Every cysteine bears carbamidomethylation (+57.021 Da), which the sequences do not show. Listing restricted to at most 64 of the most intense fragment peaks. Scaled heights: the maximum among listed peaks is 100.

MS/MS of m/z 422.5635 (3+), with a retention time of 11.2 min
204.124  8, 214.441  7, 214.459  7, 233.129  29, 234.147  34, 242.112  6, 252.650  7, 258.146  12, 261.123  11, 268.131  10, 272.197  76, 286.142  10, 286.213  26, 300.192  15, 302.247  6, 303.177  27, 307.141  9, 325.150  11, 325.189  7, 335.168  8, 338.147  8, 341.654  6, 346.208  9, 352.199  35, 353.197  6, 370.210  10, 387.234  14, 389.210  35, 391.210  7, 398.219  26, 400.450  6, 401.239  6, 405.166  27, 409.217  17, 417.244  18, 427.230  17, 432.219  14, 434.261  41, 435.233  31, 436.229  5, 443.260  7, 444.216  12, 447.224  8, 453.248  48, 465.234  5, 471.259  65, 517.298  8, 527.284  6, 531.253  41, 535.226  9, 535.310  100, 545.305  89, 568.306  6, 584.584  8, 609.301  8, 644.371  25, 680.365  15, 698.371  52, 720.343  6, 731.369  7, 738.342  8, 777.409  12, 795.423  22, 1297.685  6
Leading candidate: KGPSTPYTK[+72.0211]SK
Confidence: 75%
Not ruled out: none found
Measured neutral mass: 1264.669 Da
Explained peaks: 234.147 -> y2; 434.261 -> y3; 535.310 -> y4; 698.371 -> y5; 795.423 -> y6; 398.219 -> y6^2; 370.210 -> b4; 471.259 -> b5; 568.306 -> b6; 731.369 -> b7; 517.298 -> y4-18; 680.365 -> y5-18; 777.409 -> y6-18; 389.210 -> y6-18^2; 352.199 -> b4-18; 453.248 -> b5-18; 443.260 -> a5; 233.129 -> internal PY-28; 242.112 -> internal GPS; 261.123 -> internal PY; 268.131 -> internal PST-18; 286.142 -> internal PST; 447.224 -> internal YTK[+72.0211]-18; 465.234 -> internal YTK[+72.0211]

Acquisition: The analysed material came from Homo sapiens. The sample: strain: HepG2; material: cells; health: hepatoblastoma; genotype: SIRT1 knockout; extract: lysine lactylation peptide enrichment (pan anti-Kla). Proteins were cut into peptides with trypsin. Acquisition details: instrument Q Exactive HF, fragmentation HCD.